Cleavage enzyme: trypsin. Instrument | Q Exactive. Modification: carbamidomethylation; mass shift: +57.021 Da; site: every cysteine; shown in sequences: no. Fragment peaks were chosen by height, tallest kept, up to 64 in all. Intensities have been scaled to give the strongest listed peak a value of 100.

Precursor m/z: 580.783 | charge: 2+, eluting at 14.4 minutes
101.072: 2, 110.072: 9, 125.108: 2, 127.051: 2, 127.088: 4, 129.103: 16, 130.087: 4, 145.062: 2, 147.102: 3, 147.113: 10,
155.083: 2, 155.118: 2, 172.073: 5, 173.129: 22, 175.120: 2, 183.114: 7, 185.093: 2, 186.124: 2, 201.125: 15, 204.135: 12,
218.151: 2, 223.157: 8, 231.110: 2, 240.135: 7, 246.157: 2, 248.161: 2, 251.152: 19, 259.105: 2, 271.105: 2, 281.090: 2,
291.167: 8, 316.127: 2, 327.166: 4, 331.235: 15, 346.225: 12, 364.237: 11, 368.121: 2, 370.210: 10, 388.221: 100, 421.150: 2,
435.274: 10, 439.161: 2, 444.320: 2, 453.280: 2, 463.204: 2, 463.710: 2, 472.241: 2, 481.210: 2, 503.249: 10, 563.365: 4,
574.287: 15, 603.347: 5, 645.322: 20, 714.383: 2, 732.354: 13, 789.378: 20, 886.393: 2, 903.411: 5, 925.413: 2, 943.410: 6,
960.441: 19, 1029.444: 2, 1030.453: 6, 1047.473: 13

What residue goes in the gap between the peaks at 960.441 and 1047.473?
Taking the difference yields 87.032, in agreement with serine (S), residue mass 87.032.

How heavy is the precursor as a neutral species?
1159.551 Da, calculated as (m/z − 1.00728) × 2.

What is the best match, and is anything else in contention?
1. LSGNGSAADPSGK: near certain

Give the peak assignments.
{"147.113": "y1", "204.135": "y2", "291.167": "y3", "388.221": "y4", "503.249": "y5", "574.287": "y6", "645.322": "y7", "732.354": "y8", "789.378": "y9", "960.441": "y11", "1047.473": "y12", "201.125": "b2", "129.103": "y1-H2O", "130.087": "y1-NH3", "186.124": "y2-H2O", "370.210": "y4-H2O", "886.393": "y10-NH3", "943.410": "y11-NH3", "1030.453": "y12-NH3", "183.114": "b2-H2O", "240.135": "b3-H2O", "173.129": "a2", "127.051": "int(SG-H2O)", "145.062": "int(SG)", "172.073": "int(GN)", "185.093": "int(PS)", "259.105": "int(SGN)", "316.127": "int(SGNG)"}

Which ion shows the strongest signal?
The m/z 388.221 peak is y4, meaning the last 4 residues (PSGK), charge 1+.

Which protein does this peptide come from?
Multifunctional 2',3'-cyclic-nucleotide 2'-phosphodiesterase/3'-nucleotidase/5'-nucleotidase (PV946_19580, A0AAP3YIN0), residues 755 to 767.